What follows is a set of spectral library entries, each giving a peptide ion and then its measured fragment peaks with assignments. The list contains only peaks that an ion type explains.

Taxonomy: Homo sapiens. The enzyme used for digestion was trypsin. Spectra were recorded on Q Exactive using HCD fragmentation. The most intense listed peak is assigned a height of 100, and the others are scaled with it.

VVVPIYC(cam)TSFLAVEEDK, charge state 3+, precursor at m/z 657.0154
136.08   100 "Imm-Y"
147.12   22 "y(1)"
171.15   31 "a(2)"
199.15   57 "b(2)"
262.15   12 "y(2)"
391.19   20 "y(3)"
520.23   14 "y(4)"
619.30   28 "y(5)"
690.34   42 "y(6)"
803.42   29 "y(7)"
1037.53   13 "y(9)"
1138.57   13 "y(10)"
ID confidence: confident, 99%

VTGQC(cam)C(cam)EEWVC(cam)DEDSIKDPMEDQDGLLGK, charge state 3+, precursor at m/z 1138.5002
240.14   6 "b(3)-H2O"
317.22   23 "y(3)"
346.12   8 "internal GQC(cam)"
386.21   18 "b(4)"
447.17   7 "internal TGQC(cam)"
450.11   6 "internal C(cam)C(cam)E"
487.33   32 "y(5)"
579.15   11 "internal C(cam)C(cam)EE"
601.80   6 "y(11)(2+)"
713.37   7 "y(7)-NH3"
730.42   20 "y(7)"
823.41   7 "y(15)(2+)"
835.31   7 "b(7)"
845.43   15 "y(8)"
945.43   9 "y(17)(2+)"
946.35   6 "b(8)-H2O"
964.36   18 "b(8)"
974.47   15 "y(9)"
1002.96   15 "y(18)(2+)"
1074.47   7 "y(19)-NH3(2+)"
1082.96   53 "y(19)(2+)"
1132.52   43 "y(20)(2+)"
1185.56   11 "y(11)-NH3"
1202.59   100 "y(11)"
1225.55   32 "y(21)(2+)"
1249.52   18 "b(10)"
1281.57   8 "y(22)-NH3(2+)"
1317.61   40 "y(12)"
1445.67   25 "y(13)"
ID confidence: confident, 99%

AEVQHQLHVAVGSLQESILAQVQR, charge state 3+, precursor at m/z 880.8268
286.16   15 "y(2)-NH3"
402.25   15 "y(3)"
472.25   69 "b(8)(2+)"
521.79   38 "b(9)(2+)"
530.30   27 "y(4)"
557.30   100 "b(10)(2+)"
601.35   63 "y(5)"
606.84   28 "b(11)(2+)"
635.34   27 "b(12)(2+)"
669.85   42 "b(13)-H2O(2+)"
678.85   26 "b(13)(2+)"
714.44   87 "y(6)"
726.39   26 "b(14)-H2O(2+)"
799.93   16 "y(15)(2+)"
806.41   26 "b(7)"
827.51   30 "y(7)"
863.95   29 "b(16)(2+)"
898.96   33 "b(17)-NH3(2+)"
907.45   27 "b(17)(2+)"
914.56   92 "y(8)"
943.49   29 "b(8)"
954.99   21 "b(18)-H2O(2+)"
1020.54   37 "b(19)(2+)"
1042.55   38 "b(9)"
1043.59   98 "y(9)"
1113.58   23 "b(10)"
1154.62   20 "y(10)-NH3"
1171.64   93 "y(10)"
1212.65   36 "b(11)"
1428.80   57 "y(13)"
1527.83   21 "y(14)"
ID confidence: confident, 99%